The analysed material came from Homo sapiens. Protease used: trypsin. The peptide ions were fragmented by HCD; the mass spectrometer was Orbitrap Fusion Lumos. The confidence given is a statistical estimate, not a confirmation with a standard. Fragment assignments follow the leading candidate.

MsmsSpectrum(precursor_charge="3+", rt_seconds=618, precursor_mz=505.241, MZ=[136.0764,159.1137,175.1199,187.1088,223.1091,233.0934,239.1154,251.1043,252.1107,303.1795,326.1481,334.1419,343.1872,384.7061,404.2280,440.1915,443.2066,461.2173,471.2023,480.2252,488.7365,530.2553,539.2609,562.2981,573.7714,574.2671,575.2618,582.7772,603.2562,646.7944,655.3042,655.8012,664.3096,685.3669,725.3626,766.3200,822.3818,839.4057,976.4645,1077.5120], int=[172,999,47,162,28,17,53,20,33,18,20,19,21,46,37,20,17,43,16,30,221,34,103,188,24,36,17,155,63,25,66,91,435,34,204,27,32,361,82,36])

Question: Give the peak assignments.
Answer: 175.1199 y1 | 303.1795 y2 | 404.2280 y3 | 562.2981 y5 | 725.3626 y6 | 839.4057 y7 | 976.4645 y8 | 488.7365 y8(2+) | 1077.5120 y9 | 539.2609 y9(2+) | 582.7772 y10(2+) | 664.3096 y11(2+) | 443.2066 y11(3+) | 187.1088 b2 | 822.3818 y7-17 | 480.2252 y8-17(2+) | 530.2553 y9-18(2+) | 573.7714 y10-18(2+) | 574.2671 y10-17(2+) | 655.3042 y11-18(2+) | 655.8012 y11-17(2+) | 159.1137 a2 | 223.1091 int YS-28 | 233.0934 int YS-18 | 239.1154 int TH | 251.1043 int YS | 252.1107 int HN | 326.1481 int STH | 440.1915 int STHN | 136.0764 Imm-Y

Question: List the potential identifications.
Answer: SVYSTHNYGTTQR (99%)